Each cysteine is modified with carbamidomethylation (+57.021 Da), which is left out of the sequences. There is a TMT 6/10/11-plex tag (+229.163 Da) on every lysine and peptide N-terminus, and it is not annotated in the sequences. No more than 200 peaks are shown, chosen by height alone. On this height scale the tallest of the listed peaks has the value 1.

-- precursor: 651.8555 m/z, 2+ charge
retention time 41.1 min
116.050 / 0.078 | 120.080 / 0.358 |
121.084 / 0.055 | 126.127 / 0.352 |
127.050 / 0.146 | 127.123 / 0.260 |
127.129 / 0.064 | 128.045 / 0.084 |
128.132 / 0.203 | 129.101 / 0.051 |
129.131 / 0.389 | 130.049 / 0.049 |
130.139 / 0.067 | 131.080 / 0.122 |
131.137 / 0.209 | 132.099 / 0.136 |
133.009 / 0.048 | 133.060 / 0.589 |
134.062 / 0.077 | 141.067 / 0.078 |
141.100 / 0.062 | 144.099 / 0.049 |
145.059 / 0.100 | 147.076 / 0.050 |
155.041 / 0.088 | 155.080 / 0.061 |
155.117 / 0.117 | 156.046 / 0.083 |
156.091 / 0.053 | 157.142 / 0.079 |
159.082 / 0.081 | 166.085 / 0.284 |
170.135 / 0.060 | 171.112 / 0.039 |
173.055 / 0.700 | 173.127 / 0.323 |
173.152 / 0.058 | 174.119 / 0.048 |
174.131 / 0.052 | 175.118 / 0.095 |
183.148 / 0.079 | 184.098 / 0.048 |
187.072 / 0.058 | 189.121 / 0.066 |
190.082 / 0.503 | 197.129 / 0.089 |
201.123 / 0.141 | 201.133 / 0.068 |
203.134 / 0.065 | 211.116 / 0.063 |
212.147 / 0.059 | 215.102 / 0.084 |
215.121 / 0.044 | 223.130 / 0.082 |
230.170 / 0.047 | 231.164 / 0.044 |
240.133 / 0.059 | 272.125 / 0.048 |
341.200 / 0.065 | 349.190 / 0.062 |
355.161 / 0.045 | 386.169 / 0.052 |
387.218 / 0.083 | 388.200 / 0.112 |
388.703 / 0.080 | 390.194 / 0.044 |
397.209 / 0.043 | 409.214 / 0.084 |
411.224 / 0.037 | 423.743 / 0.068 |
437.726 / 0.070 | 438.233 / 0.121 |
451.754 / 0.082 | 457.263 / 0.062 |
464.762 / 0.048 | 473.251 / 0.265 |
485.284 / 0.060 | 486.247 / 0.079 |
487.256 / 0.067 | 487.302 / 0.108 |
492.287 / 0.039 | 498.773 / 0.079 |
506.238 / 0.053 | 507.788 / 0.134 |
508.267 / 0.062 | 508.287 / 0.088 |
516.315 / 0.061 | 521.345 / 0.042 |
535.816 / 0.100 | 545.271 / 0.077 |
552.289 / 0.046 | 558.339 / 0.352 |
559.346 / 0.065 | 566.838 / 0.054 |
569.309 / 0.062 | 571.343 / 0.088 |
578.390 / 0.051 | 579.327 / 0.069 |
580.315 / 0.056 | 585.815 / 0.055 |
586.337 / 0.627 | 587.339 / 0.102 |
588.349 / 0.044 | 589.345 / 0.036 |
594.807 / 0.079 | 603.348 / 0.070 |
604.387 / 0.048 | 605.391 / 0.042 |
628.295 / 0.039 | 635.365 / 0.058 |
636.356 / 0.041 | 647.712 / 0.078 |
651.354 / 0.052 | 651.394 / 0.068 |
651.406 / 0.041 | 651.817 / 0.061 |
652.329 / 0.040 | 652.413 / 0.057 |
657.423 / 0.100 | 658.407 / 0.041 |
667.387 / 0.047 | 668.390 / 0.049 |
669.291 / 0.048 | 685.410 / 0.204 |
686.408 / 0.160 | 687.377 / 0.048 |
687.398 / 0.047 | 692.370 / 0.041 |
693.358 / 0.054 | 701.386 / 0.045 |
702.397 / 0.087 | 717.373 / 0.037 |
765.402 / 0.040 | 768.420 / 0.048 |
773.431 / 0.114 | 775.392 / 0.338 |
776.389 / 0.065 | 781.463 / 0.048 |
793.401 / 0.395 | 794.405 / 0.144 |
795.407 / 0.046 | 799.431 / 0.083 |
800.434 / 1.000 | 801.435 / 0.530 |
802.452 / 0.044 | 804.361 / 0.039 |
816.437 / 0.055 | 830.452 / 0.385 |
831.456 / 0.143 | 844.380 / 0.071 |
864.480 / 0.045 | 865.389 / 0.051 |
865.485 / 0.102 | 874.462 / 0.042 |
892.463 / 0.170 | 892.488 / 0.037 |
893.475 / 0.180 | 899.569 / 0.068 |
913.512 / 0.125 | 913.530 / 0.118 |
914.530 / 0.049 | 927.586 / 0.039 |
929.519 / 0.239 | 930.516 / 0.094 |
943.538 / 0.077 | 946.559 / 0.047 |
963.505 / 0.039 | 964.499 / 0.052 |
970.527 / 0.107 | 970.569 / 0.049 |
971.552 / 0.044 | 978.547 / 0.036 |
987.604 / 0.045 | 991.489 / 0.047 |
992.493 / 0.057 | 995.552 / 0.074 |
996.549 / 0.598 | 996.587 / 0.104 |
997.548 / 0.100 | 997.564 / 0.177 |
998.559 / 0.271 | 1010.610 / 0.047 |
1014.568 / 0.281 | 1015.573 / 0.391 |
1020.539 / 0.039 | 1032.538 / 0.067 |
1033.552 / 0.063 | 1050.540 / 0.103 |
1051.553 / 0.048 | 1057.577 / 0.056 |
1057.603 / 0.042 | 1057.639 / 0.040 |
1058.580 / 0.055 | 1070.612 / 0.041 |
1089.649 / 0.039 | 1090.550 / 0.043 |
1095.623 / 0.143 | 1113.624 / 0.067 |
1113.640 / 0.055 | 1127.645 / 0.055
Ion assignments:
133.06 y1 +N
190.08 y2 +G
390.19 y4 +TV
717.37 y7 +VDL
830.45 y8 +I
473.25 b2 +DQ
586.34 b3 +I
685.41 b4 +V
800.43 b5 +D
913.51 b6 +L
1014.57 b7 +T
1113.64 b8 +V
173.06 y2-NH3
272.13 y3-NH3
486.25 y5-NH3
569.31 b3-NH3
667.39 b4-H2O
668.39 b4-NH3
996.55 b7-H2O
1095.62 b8-H2O
558.34 a3
173.13 int(TV-CO)
201.12 int(TV)
215.10 int(VD)
230.17 whole tag
126.13 reporter
127.12 reporter
127.13 reporter
128.13 reporter
129.13 reporter
130.14 reporter
131.14 reporter
134.06 y1+i
174.13 int(TV-CO)+i
559.35 a3+i
587.34 b3+i
686.41 b4+i
801.44 b5+i
831.46 y8+i
997.55 b7-H2O+i
Call: DQIVDLTVGN (very high)
Molecular formula: C53[13C]4H96N13[15N]O20 | Monoisotopic mass: 1301.7030 Da | Error: -5.0 ppm | Backbone bonds with an ion: 8 of 9 | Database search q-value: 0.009 | Observed mass: 1301.696 Da | Termini: one end was not made by the enzyme | Stretches of unproven order: D1-Q2

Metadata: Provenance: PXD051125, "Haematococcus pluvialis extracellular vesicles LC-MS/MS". Protease: trypsin.